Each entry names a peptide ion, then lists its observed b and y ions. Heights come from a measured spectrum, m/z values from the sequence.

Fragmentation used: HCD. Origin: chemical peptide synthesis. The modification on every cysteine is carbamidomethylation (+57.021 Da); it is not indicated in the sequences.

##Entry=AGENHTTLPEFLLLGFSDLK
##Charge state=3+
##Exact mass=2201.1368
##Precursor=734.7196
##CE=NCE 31
       m/z    rel_int      label
   147.113        600        y1+
   260.197       1600        y2+
   375.224        600        y3+
   461.225        400       b9++
   462.256       1100        y4+
   509.210        200        b5+
   525.746       1700      b10++
   599.280       4399      b11++
   609.324       1600        y5+
   610.258        300        b6+
   655.822       2000      b12++
   666.346      10000        y6+
   689.884        200      y12++
   711.306        600        b7+
   712.364        400      b13++
   779.430       6001        y7+
   824.390       4700        b8+
   892.514       3701        y8+
  1005.598        900        y9+
  1050.485       3000       b10+
  1152.666        500       y10+
  1197.553       2600       b11+
  1310.638       1200       b12+
  1378.762        100       y12+
  1423.722        300       b13+

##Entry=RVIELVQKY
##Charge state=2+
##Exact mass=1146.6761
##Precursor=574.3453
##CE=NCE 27
       m/z    rel_int      label
   182.081        500        y1+
   306.197        200       b5++
   310.176       3101        y2+
   355.732        400       b6++
   369.261        200        b3+
   438.235        600        y3+
   483.808        300       b8++
   498.303       1000        b4+
   537.303        200        y4+
   611.388       3000        b5+
   650.387        200        y5+
   710.456       7300        b6+
   779.430        100        y6+
   838.515      10000        b7+
   966.609        500        b8+

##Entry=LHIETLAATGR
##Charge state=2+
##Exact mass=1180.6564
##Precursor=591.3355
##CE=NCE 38
       m/z    rel_int      label
   175.119       3201        y1+
   232.140        300        y2+
   251.150       2200        b2+
   333.188        500        y3+
   364.234       3201        b3+
   404.225       1200        y4+
   475.262       2400        y5+
   493.277        400        b4+
   534.793        500      y10++
   588.346       2500        y6+
   689.394       8999        y7+
   818.437      10000        y8+
  1068.580        300       y10+

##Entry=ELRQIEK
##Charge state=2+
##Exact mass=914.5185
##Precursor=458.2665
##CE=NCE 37
       m/z    rel_int      label
   147.113      10000        y1+
   276.155       2600        y2+
   399.235       3000        b3+
   527.294       4800        b4+
   640.378       4099        b5+
   769.420       4399        b6+

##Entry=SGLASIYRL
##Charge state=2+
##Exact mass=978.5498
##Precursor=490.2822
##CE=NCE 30
       m/z    rel_int      label
   145.061        700        b2+
   258.145       5400        b3+
   288.203        400        y2+
   329.182        900        b4+
   416.214        300        b5+
   451.266       2800        y3+
   564.350       2200        y4+
   651.382       9600        y5+
   722.420      10000        y6+
   835.504        600        y7+
   892.525        400        y8+

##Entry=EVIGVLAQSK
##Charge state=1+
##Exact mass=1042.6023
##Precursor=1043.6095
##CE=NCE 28
       m/z    rel_int      label
   342.202       1400        b3+
   362.203       3501        y3+
   399.224       4199        b4+
   433.241       7900        y4+
   498.292       6401        b5+
   546.325      10000        y5+
   611.376       4700        b6+
   645.393       1600        y6+
   682.413       3501        b7+
   702.414       5298        y7+
   810.472       2500        b8+
   815.499       4500        y8+
   897.504       2400        b9+

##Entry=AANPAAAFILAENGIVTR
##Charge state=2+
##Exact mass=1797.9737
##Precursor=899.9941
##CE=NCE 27
       m/z    rel_int      label
   143.081        500        b2+
   175.119        600        y1+
   257.124       1600        b3+
   276.167       1500        y2+
   354.177       1300        b4+
   375.235       2100        y3+
   425.214       2400        b5+
   488.319        400        y4+
   496.251       3101        b6+
   545.341       1300        y5+
   567.289       3000        b7+
   659.383       2500        y6+
   714.357       3601        b8+
   771.936       4800      y15++
   788.426       4399        y7+
   827.441       2300        b9+
   828.957        200      y16++
   859.463       8701        y8+
   940.525       1200       b10+
   972.547      10000        y9+
  1011.562        700       b11+
  1085.631       7002       y10+
  1140.605        300       b12+
  1232.700       7998       y11+
  1254.648        200       b13+
  1303.737       7500       y12+
  1311.669        200       b14+
  1374.774       3501       y13+
  1424.753        100       b15+
  1445.811        800       y14+
  1542.864       1600       y15+

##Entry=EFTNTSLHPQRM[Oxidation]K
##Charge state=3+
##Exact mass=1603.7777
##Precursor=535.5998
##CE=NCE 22
       m/z    rel_int      label
   277.118       1122        b2+
   338.184       1021       y5++
   406.713        510       y6++
   463.255        816       y7++
   506.771       4592       y8++
   557.295       6123       y9++
   614.317       6938      y10++
   656.326       1224      b11++
   664.841      10000      y11++
   675.361        510        y5+
   738.375        306      y12++

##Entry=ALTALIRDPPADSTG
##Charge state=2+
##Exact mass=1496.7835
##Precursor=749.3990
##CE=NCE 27
       m/z    rel_int      label
   177.087       4700        y2+
   185.128       4399        b2+
   264.119       1600        y3+
   286.176       4199        b3+
   357.213       4700        b4+
   379.146        600        y4+
   470.297       4399        b5+
   476.285        600       b9++
   524.811        500      b10++
   547.236       3000        y6+
   571.296        200      y11++
   583.381       1000        b6+
   617.843        900      b12++
   644.289       7998        y7+
   657.338        500      y13++
   661.359       1400      b13++
   711.883        300      b14++
   739.482       5698        b7+
   759.316       1700        y8+
   854.509      10000        b8+
   915.417       4600        y9+
   951.562       2500        b9+
  1028.501       5098       y10+
  1119.652       3401       b11+
  1141.585       2500       y11+
  1212.622       1700       y12+
  1234.679       3899       b12+
  1313.670       2000       y13+
  1321.711       2000       b13+

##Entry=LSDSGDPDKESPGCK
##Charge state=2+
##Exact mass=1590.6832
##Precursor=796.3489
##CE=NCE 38
       m/z    rel_int      label
   147.113       1600        y1+
   201.123       1400        b2+
   307.143       2900        y2+
   316.150       1200        b3+
   364.165       2100        y3+
   403.197        600       y7++
   460.204        200        b5+
   460.711        300       y8++
   461.218      10000        y4+
   509.237       3401       y9++
   548.250       5298        y5+
   575.231        700        b6+
   595.261        300      y11++
   638.777       1801      y12++
   672.284        200        b7+
   677.292       1899        y6+
   696.291        600      y13++
   739.807       1100      y14++
   805.387       2600        y7+
   920.414       1200        y8+
  1017.467       8198        y9+
  1044.448        300       b10+
  1131.480        600       b11+
  1132.494        600       y10+
  1189.515        700       y11+
  1276.547        700       y12+
  1285.554        200       b13+
  1391.574        500       y13+
  1478.606        400       y14+